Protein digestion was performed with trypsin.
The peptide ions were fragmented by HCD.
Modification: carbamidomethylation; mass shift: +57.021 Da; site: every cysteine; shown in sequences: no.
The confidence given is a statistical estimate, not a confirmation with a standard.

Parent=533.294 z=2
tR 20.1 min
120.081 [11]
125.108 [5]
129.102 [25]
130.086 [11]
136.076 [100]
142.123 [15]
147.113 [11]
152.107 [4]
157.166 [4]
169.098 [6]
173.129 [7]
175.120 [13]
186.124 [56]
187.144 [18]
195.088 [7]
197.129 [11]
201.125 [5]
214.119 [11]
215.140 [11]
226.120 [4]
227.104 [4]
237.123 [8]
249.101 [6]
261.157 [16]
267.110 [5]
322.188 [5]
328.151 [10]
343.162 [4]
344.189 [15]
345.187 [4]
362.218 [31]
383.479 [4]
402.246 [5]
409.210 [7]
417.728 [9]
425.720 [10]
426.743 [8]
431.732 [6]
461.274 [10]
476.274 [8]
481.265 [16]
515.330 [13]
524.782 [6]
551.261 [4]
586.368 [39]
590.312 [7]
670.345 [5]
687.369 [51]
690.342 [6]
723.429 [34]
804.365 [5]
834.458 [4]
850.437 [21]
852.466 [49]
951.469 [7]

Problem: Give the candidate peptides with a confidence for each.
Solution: NVEHALNLR
Estimated probability: 99%
Lower-ranked matches: nothing close

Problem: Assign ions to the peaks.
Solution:
- 186.124: a2
- 852.466: y7
- 586.368: y5
- 723.429: y6
- 362.218: y6²⁺
- 515.330: y4
- 175.120: y1
- 214.119: b2
- 417.728: y7-H2O²⁺
- 476.274: y8²⁺
- 426.743: y7²⁺
- 524.782: p-NH3²⁺
- 322.188: internal HAL
- 402.246: y3
- 343.162: b3
- 551.261: b5
- 834.458: y7-H2O

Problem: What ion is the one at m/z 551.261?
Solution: m/z 551.261 is labelled b5, which refers to the first 5 residues (NVEHA), charge 1+.

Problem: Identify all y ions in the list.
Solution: y1, y3, y4, y5, y6, y7 and y8.